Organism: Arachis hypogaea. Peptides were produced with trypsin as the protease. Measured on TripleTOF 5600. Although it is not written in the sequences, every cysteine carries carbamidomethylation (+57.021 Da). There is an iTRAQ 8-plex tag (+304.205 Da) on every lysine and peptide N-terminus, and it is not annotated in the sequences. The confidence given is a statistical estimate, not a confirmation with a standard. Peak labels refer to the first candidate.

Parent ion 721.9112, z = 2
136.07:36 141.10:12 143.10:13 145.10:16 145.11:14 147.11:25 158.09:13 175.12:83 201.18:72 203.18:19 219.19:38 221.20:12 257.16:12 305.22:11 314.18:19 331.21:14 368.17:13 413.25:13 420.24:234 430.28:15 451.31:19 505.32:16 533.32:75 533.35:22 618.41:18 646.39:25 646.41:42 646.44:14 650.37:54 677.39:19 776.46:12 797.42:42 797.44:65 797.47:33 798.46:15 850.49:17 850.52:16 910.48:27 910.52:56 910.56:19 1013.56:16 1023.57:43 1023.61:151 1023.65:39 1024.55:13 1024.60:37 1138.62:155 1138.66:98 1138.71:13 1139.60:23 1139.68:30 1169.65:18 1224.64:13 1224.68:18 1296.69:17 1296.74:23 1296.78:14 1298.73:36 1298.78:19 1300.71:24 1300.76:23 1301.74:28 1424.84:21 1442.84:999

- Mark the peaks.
  1442.84  prec
420.24  b1
1023.61  y9
175.12  y1
533.32  b2
910.52  y8
650.37  y6
646.41  b3
797.42  y7
136.07  immonium Y
314.18  y3-NH3
1169.65  b8
618.41  a3
850.49  b5
1013.56  b6
430.28  y4
331.21  y3
158.09  y1-NH3
413.25  y4-NH3
257.16  y2-NH3

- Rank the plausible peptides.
  DLIFGYVGVR [firm, 99%]

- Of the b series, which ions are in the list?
  b1, b2, b3, b5, b6 and b8.